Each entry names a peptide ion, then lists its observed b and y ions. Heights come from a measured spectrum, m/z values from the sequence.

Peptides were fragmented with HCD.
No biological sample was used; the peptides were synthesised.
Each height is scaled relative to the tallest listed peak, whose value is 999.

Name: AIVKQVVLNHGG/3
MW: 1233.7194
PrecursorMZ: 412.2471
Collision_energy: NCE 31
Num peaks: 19
133.061 20 y2
185.128 370 b2
249.127 60 y5²⁺
270.120 969 y3
270.679 20 b5²⁺
284.197 110 b3
298.661 40 y6²⁺
384.163 500 y4
412.292 100 b4
476.272 260 y9²⁺
497.247 999 y5
525.806 140 y10²⁺
540.350 619 b5
596.315 440 y6
639.419 639 b6
695.383 210 y7
738.487 40 b7
823.442 200 y8
951.537 30 y9

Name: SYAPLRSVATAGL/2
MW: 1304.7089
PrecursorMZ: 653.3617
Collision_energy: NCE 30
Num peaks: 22
132.102 340 y1
189.123 839 y2
251.103 989 b2
260.160 300 y3
322.140 360 b3
361.208 160 y4
419.193 20 b4
432.245 70 y5
473.261 30 b9²⁺
492.795 170 y10²⁺
523.785 70 b10²⁺
688.378 80 b6
774.447 70 y8
775.410 80 b7
874.478 240 b8
887.531 40 y9
945.515 410 b9
984.584 999 y10
1046.563 380 b10
1055.621 390 y11
1117.600 380 b11
1174.621 270 b12

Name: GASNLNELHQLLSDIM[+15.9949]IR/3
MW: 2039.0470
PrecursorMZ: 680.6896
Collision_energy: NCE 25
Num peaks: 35
129.066 180 b2
175.119 40 y1
216.098 120 b3
288.203 20 y2
330.141 70 b4
375.694 60 y6²⁺
432.236 60 y7²⁺
435.238 80 y3
443.225 150 b5
468.730 30 b9²⁺
532.760 90 b10²⁺
548.323 160 y4
552.808 20 y9²⁺
557.268 20 b6
589.302 160 b11²⁺
621.337 230 y10²⁺
645.844 80 b12²⁺
663.349 220 y5
677.879 210 y11²⁺
686.310 30 b7
689.360 20 b13²⁺
742.401 180 y12²⁺
746.873 20 b14²⁺
750.381 779 y6
799.422 999 y13²⁺
855.964 450 y14²⁺
863.466 340 y7
912.985 280 y15²⁺
936.453 30 b9
956.501 370 y16²⁺
976.550 70 y8
1064.512 20 b10
1104.608 40 y9
1177.596 40 b11
1241.667 10 y10